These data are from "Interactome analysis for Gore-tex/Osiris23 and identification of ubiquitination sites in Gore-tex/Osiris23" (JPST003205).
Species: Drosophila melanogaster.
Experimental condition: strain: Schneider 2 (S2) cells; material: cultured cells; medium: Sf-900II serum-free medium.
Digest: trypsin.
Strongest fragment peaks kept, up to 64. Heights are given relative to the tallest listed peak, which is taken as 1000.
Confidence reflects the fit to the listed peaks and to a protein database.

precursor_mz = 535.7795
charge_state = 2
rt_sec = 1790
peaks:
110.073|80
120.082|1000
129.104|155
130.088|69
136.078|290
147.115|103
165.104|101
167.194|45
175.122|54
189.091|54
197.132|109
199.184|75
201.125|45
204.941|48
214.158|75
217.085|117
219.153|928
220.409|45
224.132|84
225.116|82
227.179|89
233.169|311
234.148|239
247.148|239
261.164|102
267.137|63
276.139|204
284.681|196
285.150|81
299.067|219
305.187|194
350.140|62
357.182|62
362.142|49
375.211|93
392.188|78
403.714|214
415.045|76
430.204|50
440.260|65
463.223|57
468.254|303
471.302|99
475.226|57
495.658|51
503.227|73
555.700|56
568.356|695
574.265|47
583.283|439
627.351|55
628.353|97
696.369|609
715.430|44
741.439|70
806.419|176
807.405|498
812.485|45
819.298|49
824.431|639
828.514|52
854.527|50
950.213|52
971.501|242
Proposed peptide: VFQIDYASK - 99%
Mods: none | Formula: C50H75N11O15 | Theoretical neutral mass: 1069.5444 Da | Matched intensity: 63% | Backbone bonds with an ion: 8 of 8 | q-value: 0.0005 | Protein: Proteasome subunit alpha type-3 (Prosalpha7, Q9V5C6) | Position in protein: 21-29 | Measured neutral mass: 1069.544 Da | Order not fixed by the main ion series: none
Fragment annotation: immonium F = 120.082, y1-H2O = 129.104, y1-NH3 = 130.088, immonium Y = 136.078, y1 = 147.115, a2 = 219.153, y2 = 234.148, b2 = 247.148, int(FQ) = 276.139, y3 = 305.187, int(DYA) = 350.140, int(QID) = 357.182, b3 = 375.211, int(IDY) = 392.188, y7-H2O++ = 403.714, y4 = 468.254, y5 = 583.283, y6 = 696.369, y7-H2O = 806.419, y7-NH3 = 807.405, y7 = 824.431, y8 = 971.501